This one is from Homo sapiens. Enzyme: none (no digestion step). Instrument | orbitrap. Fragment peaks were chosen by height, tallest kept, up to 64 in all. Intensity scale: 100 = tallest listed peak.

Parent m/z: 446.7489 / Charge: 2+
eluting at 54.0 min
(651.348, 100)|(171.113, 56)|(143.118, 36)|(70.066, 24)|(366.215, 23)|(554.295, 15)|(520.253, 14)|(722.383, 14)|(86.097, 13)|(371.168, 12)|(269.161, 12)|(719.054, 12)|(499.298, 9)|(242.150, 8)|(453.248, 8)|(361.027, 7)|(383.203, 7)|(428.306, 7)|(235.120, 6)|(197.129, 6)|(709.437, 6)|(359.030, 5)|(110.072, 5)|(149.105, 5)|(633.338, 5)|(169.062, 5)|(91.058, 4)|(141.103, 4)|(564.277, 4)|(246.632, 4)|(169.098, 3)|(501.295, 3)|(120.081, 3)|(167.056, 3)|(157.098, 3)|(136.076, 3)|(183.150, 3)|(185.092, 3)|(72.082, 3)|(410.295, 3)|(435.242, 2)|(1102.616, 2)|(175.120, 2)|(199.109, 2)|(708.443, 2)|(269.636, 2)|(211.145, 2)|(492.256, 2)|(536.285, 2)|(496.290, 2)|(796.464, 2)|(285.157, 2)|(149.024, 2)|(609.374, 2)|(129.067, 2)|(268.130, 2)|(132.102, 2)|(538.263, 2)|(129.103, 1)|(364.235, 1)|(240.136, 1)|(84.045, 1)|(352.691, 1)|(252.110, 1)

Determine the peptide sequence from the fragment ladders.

Charge 2+ and m/z 446.7489 put the neutral mass of the precursor at 891.483 Da.

y ladder, read from the C-terminal end, beginning with water plus a proton (19.018):
y1 132.102: +113.084 = L/I
y2 269.161: +137.059 = H
y3 366.215: +97.054 = P
y4 453.248: +87.033 = S
y5 554.295: +101.047 = T
y6 651.348: +97.053 = P
y7 722.383: +71.035 = A
Intact peptide (MH+) less the final y ion: 170.11 = maybe A + V, or G + L/I; order not shown

The b-ion series, read from the N-terminus, with a start of 1.007 (one proton):
b2 171.113: +170.106 = maybe A + V, or G + L/I; order not shown
b3 242.150: +71.037 = A

That gives <170.106>APTSPHL; these steps do not settle the rest. L is written for L/I.

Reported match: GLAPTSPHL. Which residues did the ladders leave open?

GL accounts for the 170.106 gap (calc. 170.106).
The whole peptide comes to 891.481 Da, against 891.483 measured.

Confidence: 99%
Peaks accounted for: 70.066 (imm P); 86.097 (imm L/I); 110.072 (imm H); 132.102 (y1); 141.103 (internal-AP-CO); 143.118 (a2); 157.098 (internal-SP-CO); 169.098 (internal-AP); 171.113 (b2); 185.092 (internal-SP); 199.109 (internal-PT); 235.120 (internal-PH); 242.150 (b3); 269.161 (y2); 352.691 (y7-H2O++); 366.215 (y3); 453.248 (y4); 520.253 (internal-PTSPH); 536.285 (y5-H2O); 554.295 (y5); 633.338 (y6-H2O); 651.348 (y6); 722.383 (y7)